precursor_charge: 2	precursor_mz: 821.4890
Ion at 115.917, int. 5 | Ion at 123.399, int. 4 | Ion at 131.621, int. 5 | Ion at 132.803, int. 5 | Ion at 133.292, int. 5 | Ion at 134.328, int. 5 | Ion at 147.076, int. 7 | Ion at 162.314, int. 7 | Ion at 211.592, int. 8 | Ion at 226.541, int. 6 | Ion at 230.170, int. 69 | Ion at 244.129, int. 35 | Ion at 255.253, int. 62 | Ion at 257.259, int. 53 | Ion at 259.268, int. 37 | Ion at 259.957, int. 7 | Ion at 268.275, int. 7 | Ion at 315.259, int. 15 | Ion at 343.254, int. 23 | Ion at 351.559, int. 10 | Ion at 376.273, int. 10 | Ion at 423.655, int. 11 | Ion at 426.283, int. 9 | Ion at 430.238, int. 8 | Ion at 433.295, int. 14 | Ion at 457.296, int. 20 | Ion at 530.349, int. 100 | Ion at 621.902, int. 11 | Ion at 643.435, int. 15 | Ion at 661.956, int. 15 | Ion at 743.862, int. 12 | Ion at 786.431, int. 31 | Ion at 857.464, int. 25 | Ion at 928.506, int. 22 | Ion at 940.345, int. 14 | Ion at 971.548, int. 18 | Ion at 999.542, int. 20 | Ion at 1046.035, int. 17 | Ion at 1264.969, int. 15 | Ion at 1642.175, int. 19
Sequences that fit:
  (+229.16)-LNTNNAAALPGK(+229.16)	almost certain
Elemental formula: C66[13C]8H126N18[15N]2O21
Theoretical neutral mass: 1640.9615 Da
Matched intensity: 49%
Bond coverage: 9 of 11
Measured neutral mass: 1640.963 Da
Order not fixed by the main ion series: T3-N5
Marked peaks: 376.273 y1; 433.295 y2; 530.349 y3; 643.435 y4; 343.254 b1; 457.296 b2; 786.431 b5; 857.464 b6; 928.506 b7; 999.542 b8; 315.259 a1; 971.548 a8; 230.170 cleaved tag

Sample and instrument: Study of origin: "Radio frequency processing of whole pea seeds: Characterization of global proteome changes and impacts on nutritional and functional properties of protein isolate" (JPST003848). Biological source: Lathyrus oleraceus subsp. oleraceus. Recorded for this sample: material: seed protein isolate. Peptides were produced with trypsin as the protease. What were the spectra measured on? Q Exactive.